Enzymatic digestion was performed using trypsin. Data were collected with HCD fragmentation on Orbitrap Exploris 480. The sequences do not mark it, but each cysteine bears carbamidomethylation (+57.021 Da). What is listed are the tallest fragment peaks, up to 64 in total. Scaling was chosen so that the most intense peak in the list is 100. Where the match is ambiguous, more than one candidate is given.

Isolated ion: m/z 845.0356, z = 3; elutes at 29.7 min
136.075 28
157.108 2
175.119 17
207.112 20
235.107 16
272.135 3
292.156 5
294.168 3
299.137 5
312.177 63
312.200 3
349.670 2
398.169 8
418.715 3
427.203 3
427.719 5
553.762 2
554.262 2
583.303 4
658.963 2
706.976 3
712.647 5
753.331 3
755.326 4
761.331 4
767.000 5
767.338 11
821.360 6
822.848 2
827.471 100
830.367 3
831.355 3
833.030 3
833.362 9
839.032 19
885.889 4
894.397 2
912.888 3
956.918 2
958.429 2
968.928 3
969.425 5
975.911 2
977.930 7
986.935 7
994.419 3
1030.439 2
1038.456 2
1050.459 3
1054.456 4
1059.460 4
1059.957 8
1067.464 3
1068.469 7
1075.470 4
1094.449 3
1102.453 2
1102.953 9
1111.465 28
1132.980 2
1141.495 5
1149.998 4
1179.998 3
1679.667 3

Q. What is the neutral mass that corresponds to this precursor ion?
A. 2532.085 Da = 3 × (m/z − 1.00728).

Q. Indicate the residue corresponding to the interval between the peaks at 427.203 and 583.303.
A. The spacing of 156.100 matches arginine (R), whose residue mass is 156.101.

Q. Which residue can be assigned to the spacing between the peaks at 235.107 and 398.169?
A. That is a gap of 163.062, so it matches tyrosine (Y) (residue mass 163.063).

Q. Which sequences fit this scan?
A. AYYYGQQHTGEEHDRDRDHR (very strong, 99%)

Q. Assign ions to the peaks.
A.
- imm. Y, 136.075
- y(1)-H2O, 157.108
- y(1), 175.119
- a(2), 207.112
- b(2), 235.107
- DR internal, 272.135
- y(4)++, 292.156
- y(2)-H2O, 294.168
- y(2), 312.177
- y(5)++, 349.670
- b(3), 398.169
- y(6)-H2O++, 418.715
- y(3), 427.203
- y(6)++, 427.719
- y(8)++, 553.762
- y(8)++ iso1, 554.262
- y(4), 583.303
- y(17)+++, 712.647
- y(12)-NH3++, 753.331
- y(18)+++, 767.000
- y(18)+++ iso1, 767.338
- y(13)-H2O++, 821.360
- y(13)++, 830.367
- parent-H2O+++, 839.032
- y(14)-NH3++, 885.889
- y(14)++, 894.397
- y(15)++, 958.429
- y(16)-H2O++, 977.930
- y(16)++, 986.935
- y(17)-H2O++, 1059.460
- y(17)-NH3++, 1059.957
- y(17)++, 1068.469
- b(18)-H2O++, 1102.453
- b(18)-NH3++, 1102.953
- b(18)++, 1111.465
- y(18)-NH3++, 1141.495
- y(18)++, 1149.998
- b(19)++, 1179.998
- b(14), 1679.667